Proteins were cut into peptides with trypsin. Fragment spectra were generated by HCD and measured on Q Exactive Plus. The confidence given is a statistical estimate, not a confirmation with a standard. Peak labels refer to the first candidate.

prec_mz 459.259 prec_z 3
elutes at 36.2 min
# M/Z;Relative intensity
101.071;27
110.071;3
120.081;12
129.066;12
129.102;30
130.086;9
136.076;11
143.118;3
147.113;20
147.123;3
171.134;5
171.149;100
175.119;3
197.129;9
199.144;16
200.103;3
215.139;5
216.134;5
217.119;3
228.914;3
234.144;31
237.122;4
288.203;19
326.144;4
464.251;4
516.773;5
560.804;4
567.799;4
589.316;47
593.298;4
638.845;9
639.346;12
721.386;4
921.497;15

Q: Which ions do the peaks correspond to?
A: 147.113 is y(1), 234.144 is y(2), 464.251 is y(4), 593.298 is y(5), 721.386 is y(6), 921.497 is y(8), 560.804 is y(10)(2+), 589.316 is y(11)(2+), 638.845 is y(12)(2+), 199.144 is b(2), 129.102 is y(1)-H2O, 130.086 is y(1)-NH3, 216.134 is y(2)-H2O, 217.119 is y(2)-NH3, 516.773 is y(9)-NH3(2+), 171.149 is a(2), 129.066 is internal-GA, 200.103 is internal-AQ, 101.071 is Q immonium, 639.346 is y(12)(2+)+i

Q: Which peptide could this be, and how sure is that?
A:
  VVGAQSLKEMVSK (99%)

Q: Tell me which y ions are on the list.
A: y1, y2, y4, y5, y6, y8, y10, y11 and y12.

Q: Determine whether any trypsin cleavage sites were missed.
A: 1 (after K8).